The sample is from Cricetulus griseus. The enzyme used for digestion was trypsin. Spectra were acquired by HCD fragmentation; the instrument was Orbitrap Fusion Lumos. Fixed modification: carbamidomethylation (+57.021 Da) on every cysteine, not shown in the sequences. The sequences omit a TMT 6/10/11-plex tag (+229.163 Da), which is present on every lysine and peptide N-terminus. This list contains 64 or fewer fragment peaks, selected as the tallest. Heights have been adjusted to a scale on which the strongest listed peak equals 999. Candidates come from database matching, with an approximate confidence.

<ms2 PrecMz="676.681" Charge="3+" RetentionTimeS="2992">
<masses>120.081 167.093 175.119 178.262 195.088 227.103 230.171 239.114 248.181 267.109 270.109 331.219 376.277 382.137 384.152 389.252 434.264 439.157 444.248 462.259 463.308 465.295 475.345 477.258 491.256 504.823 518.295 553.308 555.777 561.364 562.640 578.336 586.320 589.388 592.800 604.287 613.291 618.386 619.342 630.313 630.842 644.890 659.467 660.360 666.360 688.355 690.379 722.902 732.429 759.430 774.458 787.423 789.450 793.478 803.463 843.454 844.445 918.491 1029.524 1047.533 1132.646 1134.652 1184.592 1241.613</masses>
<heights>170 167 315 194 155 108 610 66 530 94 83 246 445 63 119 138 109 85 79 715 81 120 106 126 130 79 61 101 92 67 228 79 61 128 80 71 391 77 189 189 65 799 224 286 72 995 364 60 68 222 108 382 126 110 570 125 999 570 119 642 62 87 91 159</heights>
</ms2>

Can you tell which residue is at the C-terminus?
R (arginine).

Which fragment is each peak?
y1: 175.12
y3: 389.25
y4: 518.30
y5: 619.34
y6: 690.38
y7: 803.46
y8: 918.49
y9: 1047.53
y10: 1184.59
y10^2: 592.80
y11: 1241.61
b1: 331.22
b2: 462.26
b4: 688.36
b5: 787.42
b6: 844.45
b7^2: 491.26
b8^2: 555.78
b9^2: 613.29
y9-H2O: 1029.52
b2-H2O: 444.25
b9-H2O^2: 604.29
a2: 434.26
a4: 660.36
a5: 759.43
internal-GH-CO: 167.09
internal-GH: 195.09
internal-PE: 227.10
internal-HE-CO: 239.11
internal-HE: 267.11
internal-HED: 382.14
internal-GHED: 439.16
tag ion: 230.17

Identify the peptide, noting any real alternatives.
1. TMPEVGHEDLATETIR - 0.99

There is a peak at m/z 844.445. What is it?
m/z 844.445 represents b6, namely the first 6 residues (TMPEVG), charge 1+.

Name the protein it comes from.
Murinoglobulin-1-like isoform X2 (LOC100760619, A0A9J7H7Y7), residues 724 to 739.

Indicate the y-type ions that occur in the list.
y1, y3, y4, y5, y6, y7, y8, y9, y10 and y11.

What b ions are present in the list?
b1, b2, b4, b5, b6, b7, b8 and b9.